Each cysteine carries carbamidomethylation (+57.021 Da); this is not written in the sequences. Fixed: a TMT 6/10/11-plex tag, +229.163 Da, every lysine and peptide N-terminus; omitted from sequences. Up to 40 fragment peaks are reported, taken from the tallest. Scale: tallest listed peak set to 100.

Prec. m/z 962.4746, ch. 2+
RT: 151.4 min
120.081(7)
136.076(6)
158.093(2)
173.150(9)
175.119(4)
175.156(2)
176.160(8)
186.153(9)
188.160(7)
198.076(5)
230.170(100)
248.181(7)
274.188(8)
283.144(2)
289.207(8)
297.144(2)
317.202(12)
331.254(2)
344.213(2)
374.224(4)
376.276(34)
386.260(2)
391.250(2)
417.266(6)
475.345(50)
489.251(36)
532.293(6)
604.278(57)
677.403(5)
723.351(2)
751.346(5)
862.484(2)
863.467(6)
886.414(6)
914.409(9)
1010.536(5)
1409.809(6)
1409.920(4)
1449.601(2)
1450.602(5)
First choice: SGDDFYFGESDVK (almost certain)
Mods: only the fixed ones | Molecular formula: C81[13C]8H128N16[15N]2O29 | Theoretical neutral mass: 1922.9304 Da | Mass error: +2.2 ppm | Matched intensity: 78% | Cleavages seen: 10 of 12 | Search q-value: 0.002 | Protein match: Rubredoxin-like domain-containing protein (EHUX00137_LOCUS6087, A0A7S3RQJ1) | Protein positions: 40-52 | Organism: Emiliania huxleyi | Peptide ends: one end was not made by the enzyme | Order taken from the database: G8-E9, S10-D11
Assignments:
230.170	whole tag
604.278	b4
475.345	y2
489.251	b3
376.276	y1
317.202	b1
914.409	b6
289.207	a1
120.081	immonium F
863.467	y6
136.076	immonium Y
886.414	a6
1010.536	y7
751.346	b5
677.403	y4
374.224	b2
723.351	a5
1449.601	b11

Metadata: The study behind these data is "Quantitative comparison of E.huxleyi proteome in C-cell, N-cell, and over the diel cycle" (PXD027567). The sample was obtained from Emiliania huxleyi. Digest: trypsin. Instrument and fragmentation method: Q Exactive HF, HCD.